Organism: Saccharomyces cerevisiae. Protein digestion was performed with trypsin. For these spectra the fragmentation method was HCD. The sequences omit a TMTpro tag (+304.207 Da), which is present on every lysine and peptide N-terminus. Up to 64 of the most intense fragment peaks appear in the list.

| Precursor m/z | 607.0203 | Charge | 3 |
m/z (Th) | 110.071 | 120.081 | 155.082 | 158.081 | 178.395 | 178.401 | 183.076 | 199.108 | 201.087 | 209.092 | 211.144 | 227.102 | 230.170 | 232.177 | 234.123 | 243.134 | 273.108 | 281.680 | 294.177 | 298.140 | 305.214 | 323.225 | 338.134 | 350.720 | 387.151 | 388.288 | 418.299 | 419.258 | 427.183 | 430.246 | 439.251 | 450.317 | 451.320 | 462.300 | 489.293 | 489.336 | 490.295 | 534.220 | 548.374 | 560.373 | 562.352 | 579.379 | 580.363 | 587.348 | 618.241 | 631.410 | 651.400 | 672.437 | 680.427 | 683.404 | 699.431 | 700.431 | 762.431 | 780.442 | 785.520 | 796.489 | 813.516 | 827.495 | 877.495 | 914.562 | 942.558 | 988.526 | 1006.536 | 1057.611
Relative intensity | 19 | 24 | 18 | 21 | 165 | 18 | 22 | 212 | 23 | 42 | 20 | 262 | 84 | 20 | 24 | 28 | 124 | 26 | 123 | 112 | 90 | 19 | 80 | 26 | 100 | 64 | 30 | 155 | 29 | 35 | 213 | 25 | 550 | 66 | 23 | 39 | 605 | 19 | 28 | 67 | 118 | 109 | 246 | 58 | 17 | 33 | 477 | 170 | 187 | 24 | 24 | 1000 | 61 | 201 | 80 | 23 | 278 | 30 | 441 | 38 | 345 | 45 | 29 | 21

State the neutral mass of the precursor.
1818.039 Da [(m/z − 1.00728) × 3].

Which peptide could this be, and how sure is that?
NAPLIEPEAEK (very high)

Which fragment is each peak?
y1 451.32
y2 580.36
y3 651.40
y4 780.44
y5 877.50
y5(2+) 439.25
y6 1006.54
b1 419.26
b2 490.30
b3 587.35
b4 700.43
b5 813.52
b6 942.56
y2-H2O 562.35
y2-H2O(2+) 281.68
y4-H2O 762.43
y5-H2O(2+) 430.25
y6-H2O 988.53
b4-NH3 683.40
b5-NH3 796.49
a2 462.30
a4 672.44
a5 785.52
a6 914.56
int EA-H2O 183.08
int EP-CO 199.11
int EA 201.09
int EP-H2O 209.09
int PL 211.14
int EP 227.10
int IE 243.13
int PEA 298.14
int EPEA 427.18
tag ion 305.21

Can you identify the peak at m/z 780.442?
The annotation at m/z 780.442 is y4, which stands for the last 4 residues (EAEK), charge 1+.

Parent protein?
Signal transduction protein MDG1 (MDG1, P53885), residues 114 to 124.